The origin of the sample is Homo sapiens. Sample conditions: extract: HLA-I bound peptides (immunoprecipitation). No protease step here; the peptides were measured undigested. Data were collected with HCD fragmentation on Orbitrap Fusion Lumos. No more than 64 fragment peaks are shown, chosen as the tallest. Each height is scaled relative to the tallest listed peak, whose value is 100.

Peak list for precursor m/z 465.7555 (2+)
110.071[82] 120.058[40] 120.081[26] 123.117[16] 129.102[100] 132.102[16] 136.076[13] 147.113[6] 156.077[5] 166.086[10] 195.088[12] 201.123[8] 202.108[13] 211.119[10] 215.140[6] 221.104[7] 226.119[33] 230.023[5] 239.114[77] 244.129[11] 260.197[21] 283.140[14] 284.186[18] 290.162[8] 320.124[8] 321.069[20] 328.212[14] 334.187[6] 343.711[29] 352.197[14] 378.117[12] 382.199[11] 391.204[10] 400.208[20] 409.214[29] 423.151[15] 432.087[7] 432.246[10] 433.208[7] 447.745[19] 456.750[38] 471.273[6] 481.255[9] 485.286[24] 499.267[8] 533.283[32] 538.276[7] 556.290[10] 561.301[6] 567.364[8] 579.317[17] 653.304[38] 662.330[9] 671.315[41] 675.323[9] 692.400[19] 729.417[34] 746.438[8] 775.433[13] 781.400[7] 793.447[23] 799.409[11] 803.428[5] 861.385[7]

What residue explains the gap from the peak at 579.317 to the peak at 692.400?
A difference of 113.083 is observed; it matches leucine or isoleucine (L/I), residue mass 113.084.

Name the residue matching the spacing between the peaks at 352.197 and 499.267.
Gap 147.070: phenylalanine (F), residue mass 147.068.

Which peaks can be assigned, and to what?
y1 +L 132.102
y2 +K 260.197
y4 +GD 432.246
y5 +F 579.317
y5^2 290.162
y6 +L 692.400
y7 +T 793.447
b2 +HT 239.114
b3 +L 352.197
b4 +F 499.267
b5 +G 556.290
b6 +D 671.315
b7 +K 799.409
b7^2 400.208
y5-H2O 561.301
y7-H2O 775.433
b2-H2O 221.104
b3-H2O 334.187
b4-H2O 481.255
b5-H2O 538.276
b6-H2O 653.304
b7-H2O 781.400
b7-H2O^2 391.204
a2 211.119
a4 471.273
precursor-H2O^2 456.750
internal TL 215.140
internal DK 244.129
internal FGD 320.124
internal LFGD 433.208
immonium H 110.071
immonium F 120.081

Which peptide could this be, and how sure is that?
HTLFGDKL
Reliability: almost certain
Other possibilities: nothing close